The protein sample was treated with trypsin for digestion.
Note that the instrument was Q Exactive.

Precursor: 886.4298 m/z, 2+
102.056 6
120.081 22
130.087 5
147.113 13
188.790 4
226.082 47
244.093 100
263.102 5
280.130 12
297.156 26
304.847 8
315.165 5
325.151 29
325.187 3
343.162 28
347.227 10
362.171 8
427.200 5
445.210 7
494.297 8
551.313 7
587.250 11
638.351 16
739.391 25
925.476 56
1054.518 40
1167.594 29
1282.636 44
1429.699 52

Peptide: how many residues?
The peptide is 15 residues long.

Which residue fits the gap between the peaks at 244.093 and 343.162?
With a residue mass of 99.068, valine (V) matches the gap of 99.069.

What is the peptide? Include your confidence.
ENVFDLEWTSGFTVK
Confidence: secure
Not ruled out: none close

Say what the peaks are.
102.056 = a1 | 120.081 = imm(F) | 130.087 = y1-NH3 | 147.113 = y1 | 226.082 = b2-H2O | 244.093 = b2 | 263.102 = int. FD | 315.165 = a3 | 325.151 = b3-H2O | 343.162 = b3 | 347.227 = y3 | 362.171 = int. VFD | 494.297 = y4 | 551.313 = y5 | 587.250 = b5-H2O | 638.351 = y6 | 739.391 = y7 | 925.476 = y8 | 1054.518 = y9 | 1167.594 = y10 | 1282.636 = y11 | 1429.699 = y12

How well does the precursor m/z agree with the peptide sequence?
Taking 886.4305 as the calculated m/z, the error equals -0.8 ppm.

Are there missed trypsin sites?
No, none.